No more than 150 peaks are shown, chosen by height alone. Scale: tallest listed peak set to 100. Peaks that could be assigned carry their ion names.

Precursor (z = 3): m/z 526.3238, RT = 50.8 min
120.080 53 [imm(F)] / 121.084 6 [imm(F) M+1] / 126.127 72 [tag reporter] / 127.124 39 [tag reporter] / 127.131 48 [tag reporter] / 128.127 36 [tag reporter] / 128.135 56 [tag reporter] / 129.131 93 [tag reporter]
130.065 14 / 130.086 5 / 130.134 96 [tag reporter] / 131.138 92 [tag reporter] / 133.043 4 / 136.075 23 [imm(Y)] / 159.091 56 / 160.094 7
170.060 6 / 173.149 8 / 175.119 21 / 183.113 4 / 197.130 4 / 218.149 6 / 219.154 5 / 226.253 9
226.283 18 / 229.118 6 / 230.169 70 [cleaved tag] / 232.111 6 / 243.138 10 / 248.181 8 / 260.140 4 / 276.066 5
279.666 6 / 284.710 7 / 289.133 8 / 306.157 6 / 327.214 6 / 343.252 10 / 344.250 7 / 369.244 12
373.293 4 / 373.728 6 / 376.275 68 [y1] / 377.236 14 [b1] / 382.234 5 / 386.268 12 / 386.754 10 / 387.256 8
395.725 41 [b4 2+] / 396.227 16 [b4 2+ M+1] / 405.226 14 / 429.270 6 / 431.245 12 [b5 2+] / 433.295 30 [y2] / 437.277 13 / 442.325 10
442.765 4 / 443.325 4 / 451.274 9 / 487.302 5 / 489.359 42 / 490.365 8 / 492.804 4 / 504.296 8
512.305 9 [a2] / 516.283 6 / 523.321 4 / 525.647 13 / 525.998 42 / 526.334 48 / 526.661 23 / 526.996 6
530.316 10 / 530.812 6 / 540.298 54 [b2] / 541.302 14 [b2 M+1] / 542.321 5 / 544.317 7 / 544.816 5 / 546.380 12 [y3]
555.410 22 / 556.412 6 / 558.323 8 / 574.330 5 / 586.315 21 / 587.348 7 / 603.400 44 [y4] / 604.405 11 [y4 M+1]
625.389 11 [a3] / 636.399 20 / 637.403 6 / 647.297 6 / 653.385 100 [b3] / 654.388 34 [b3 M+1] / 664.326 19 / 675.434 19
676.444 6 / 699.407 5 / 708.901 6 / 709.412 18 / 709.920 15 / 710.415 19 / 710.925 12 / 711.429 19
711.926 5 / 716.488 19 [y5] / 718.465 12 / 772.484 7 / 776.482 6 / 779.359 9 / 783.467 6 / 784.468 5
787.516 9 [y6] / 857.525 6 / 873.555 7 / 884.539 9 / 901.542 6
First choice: [+229.1629]-FYIHAIGIGK[+229.1629] (0.99)
Modified residues: a TMT 6/10/11-plex tag on the N-terminus and a TMT 6/10/11-plex tag on K10 | Formula: C71[13C]8H123N15[15N]2O16 | Explained intensity: 56% | Cleavages seen: 9 of 9

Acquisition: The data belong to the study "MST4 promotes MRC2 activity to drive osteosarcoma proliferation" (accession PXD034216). The biological source of the sample is Homo sapiens. Conditions of this sample: strain: SaOS-2; material: osteosarcoma cells; tmt mix: MST4 overexpression and empty vector control, three replicates each. Enzymatic digestion was performed using trypsin. Mass spectrometer: Orbitrap Fusion. Fragmentation method: HCD.